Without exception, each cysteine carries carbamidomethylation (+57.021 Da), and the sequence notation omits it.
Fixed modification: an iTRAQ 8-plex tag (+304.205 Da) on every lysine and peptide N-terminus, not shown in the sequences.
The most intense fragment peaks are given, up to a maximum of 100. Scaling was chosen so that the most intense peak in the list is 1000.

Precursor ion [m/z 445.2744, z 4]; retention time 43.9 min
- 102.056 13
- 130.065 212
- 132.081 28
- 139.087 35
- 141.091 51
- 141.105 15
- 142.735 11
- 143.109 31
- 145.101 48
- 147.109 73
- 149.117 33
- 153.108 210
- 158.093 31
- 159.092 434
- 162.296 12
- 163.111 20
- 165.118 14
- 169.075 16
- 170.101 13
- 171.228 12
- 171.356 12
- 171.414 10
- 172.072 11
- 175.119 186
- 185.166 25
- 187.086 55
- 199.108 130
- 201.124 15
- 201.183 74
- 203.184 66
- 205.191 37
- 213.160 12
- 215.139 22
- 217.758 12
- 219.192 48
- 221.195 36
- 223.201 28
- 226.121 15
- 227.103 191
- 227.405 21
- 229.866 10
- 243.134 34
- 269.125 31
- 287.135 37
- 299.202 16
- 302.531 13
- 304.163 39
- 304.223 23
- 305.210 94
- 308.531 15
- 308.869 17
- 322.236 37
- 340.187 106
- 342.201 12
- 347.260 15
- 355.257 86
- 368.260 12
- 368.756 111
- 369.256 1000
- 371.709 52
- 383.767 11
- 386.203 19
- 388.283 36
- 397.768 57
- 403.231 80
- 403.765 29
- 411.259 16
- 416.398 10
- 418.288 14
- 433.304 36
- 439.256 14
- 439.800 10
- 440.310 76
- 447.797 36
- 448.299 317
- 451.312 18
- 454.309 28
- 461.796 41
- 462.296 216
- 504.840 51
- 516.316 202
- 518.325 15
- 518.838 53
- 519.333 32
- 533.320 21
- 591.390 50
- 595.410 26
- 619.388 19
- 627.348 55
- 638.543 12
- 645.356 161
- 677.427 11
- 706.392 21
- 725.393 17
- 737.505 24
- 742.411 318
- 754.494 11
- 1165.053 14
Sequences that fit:
* KWLPELVER	near certain
Modifications: only the fixed ones | Elemental formula: C69[13C]14H136N20[15N]2O20 | Intensity explained: 56% | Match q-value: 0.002 | Observed mass: 1777.068 Da
Labelled peaks: [(102.056, "imm. E"), (158.093, "y1-NH3+"), (159.092, "imm. W"), (175.119, "y1+"), (185.166, "int. LV-CO"), (199.108, "int. PE-CO"), (213.160, "int. LV"), (215.139, "int. EL-CO"), (227.103, "int. PE"), (243.134, "int. EL"), (287.135, "y2-NH3+"), (304.163, "y2+"), (340.187, "int. LPE"), (342.201, "int. ELV"), (369.256, "b1++"), (371.709, "y6++"), (386.203, "y3-NH3+"), (403.231, "y3+"), (439.256, "int. PELV"), (462.296, "b2++"), (516.316, "y4+"), (518.838, "b3++"), (627.348, "y5-H2O+"), (645.356, "y5+"), (725.393, "y6-NH3+"), (737.505, "b1+"), (742.411, "y6+")]

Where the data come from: Material from Capra hircus was analysed. Conditions of this sample: strain: Anhui white goat; material: ovary; itraq mix: prepubertal and pubertal ovaries. Proteins were proteolysed with trypsin. Spectra were acquired on Q Exactive HF.